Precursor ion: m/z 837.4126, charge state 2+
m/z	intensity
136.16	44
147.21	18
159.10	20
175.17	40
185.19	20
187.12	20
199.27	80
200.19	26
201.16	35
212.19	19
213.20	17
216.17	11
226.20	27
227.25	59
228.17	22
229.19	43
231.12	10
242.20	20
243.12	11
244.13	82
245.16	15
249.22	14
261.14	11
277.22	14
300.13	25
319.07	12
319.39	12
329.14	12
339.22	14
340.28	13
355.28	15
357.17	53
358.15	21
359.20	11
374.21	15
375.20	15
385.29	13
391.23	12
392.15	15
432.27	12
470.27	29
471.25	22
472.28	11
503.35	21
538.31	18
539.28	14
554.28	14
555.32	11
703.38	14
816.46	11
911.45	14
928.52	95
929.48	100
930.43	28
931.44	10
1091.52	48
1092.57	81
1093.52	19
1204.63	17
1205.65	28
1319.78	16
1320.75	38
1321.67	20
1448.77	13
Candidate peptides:
* LLQDIYPNYYSER [0.99]
Mods: none
Calculated mass: 1672.8097 Da
Error: +0.6 ppm
Share of listed intensity explained: 30%
Backbone bonds with an ion: 8 of 12
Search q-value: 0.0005
What each peak is:
136.16 immonium Y
175.17 y1
199.27 a2
227.25 b2
355.28 b3
374.21 y3-NH3
391.23 y3
470.27 b4
554.28 y4
911.45 y7-NH3
928.52 y7
1091.52 y8
1204.63 y9
1319.78 y10

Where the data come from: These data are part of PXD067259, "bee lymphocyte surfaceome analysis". The sample material stems from Apis mellifera. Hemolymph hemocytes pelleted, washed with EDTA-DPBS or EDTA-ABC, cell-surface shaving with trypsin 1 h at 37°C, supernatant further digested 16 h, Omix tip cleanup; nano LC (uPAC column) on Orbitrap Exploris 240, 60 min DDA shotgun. Sample conditions: material: hemocytes; extract: cell-surface tryptic shaving peptides. The enzyme used for digestion was trypsin. Measured on Orbitrap Exploris 240 (HCD). Fragments were measured at unit resolution, so match them within 0.5 m/z.